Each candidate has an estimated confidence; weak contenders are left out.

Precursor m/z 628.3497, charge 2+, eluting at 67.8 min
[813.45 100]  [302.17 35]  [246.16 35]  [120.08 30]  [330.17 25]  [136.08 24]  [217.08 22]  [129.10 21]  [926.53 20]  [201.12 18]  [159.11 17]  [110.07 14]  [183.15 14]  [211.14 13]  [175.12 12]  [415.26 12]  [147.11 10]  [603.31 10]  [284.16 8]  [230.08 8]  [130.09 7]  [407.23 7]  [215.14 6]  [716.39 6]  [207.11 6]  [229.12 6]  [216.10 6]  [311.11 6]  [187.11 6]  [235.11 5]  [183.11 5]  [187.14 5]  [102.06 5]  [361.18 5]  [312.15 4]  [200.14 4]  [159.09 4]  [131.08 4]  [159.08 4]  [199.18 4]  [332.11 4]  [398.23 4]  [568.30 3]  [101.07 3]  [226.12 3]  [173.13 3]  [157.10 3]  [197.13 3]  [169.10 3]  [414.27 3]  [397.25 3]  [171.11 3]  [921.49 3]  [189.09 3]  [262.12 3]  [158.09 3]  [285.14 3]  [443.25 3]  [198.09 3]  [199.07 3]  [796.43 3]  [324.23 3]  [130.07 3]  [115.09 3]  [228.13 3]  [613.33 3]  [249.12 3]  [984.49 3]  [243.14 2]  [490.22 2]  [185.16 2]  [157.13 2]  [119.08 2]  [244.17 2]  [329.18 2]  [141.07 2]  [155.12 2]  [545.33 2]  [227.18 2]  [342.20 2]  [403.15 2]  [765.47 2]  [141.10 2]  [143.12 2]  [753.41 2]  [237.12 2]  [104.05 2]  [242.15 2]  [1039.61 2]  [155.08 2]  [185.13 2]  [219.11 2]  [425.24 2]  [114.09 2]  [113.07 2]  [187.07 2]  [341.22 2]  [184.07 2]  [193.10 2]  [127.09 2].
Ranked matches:
#1 TN[Deamidated]IIPIIEDAR [very strong]
Elemental formula: C55H94N14O19
Calculated mass: 1254.6820 Da
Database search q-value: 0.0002
Protein match: rRNA 2'-O-methyltransferase fibrillarin (Fib, Q9W1V3)
Order taken from the database: T1-N2
Peak identities: imm E = 102.06; y_1-NH3 = 158.09; DA-CO internal = 159.08; y_1 = 175.12; IP-CO internal = 183.15; DA internal = 187.07; a_2 = 189.09; b_2-H2O = 199.07; II-CO internal = 199.18; N[Deamidated]I-CO internal = 201.12; IP internal = 211.14; IE-CO internal = 215.14; b_2 = 217.08; II internal = 227.18; N[Deamidated]I internal = 229.12; IE internal = 243.14; y_2 = 246.16; a_3 = 302.17; b_3-H2O = 312.15; IIP internal = 324.23; b_3 = 330.17; N[Deamidated]II internal = 342.20; y_3 = 361.18; y_7++ = 407.23; a_4 = 415.26; b_4-H2O = 425.24; b_4 = 443.25; y_4 = 490.22; PIIED internal = 568.30; y_5 = 603.31; y_6 = 716.39; y_7-NH3 = 796.43; y_7 = 813.45; y_8 = 926.53; y_9 = 1039.61

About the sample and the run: The sample was sourced from Drosophila melanogaster. Proteolysis: trypsin. Instrument and fragmentation method: Q Exactive, HCD.